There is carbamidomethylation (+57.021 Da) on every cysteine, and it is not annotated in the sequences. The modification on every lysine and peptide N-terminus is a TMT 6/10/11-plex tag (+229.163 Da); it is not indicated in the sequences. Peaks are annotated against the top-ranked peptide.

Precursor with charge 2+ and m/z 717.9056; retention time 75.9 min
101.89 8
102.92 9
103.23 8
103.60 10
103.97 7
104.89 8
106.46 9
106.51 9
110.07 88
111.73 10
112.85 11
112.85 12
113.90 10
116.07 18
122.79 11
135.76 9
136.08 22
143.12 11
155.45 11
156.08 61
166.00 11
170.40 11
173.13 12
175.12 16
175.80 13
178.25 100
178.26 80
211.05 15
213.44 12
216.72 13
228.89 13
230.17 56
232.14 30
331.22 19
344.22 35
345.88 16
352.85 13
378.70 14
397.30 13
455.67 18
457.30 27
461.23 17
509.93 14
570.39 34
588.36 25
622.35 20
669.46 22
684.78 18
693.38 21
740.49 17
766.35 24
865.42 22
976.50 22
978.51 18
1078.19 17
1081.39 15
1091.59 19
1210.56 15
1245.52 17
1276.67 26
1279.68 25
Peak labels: 136.08 imm. Y, 175.12 y1, 230.17 whole tag, 232.14 y2, 344.22 b1, 457.30 b2, 570.39 b3, 669.46 b4, 740.49 b5, 766.35 y7, 865.42 y8, 978.51 y9, 1091.59 y10
Ranking:
- NLIVANGYEGR 99%
Modified residues: only the fixed ones; Molecular formula: C60[13C]4H104N17[15N]O19; Precursor error: +9.5 ppm; Explained intensity: 27%; From protein: site-specific DNA-methyltransferase (adenine-specific) (Dhaf_0632, B8FV52); Protein positions: 23-33; Protein's organism: Desulfitobacterium hafniense; Neutral mass: 1433.797 Da

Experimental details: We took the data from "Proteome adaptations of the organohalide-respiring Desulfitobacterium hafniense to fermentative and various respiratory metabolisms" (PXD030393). Sample: Desulfitobacterium hafniense DCB-2. The enzyme used for digestion was trypsin. Instrument: Orbitrap Fusion Lumos (fragmentation by HCD).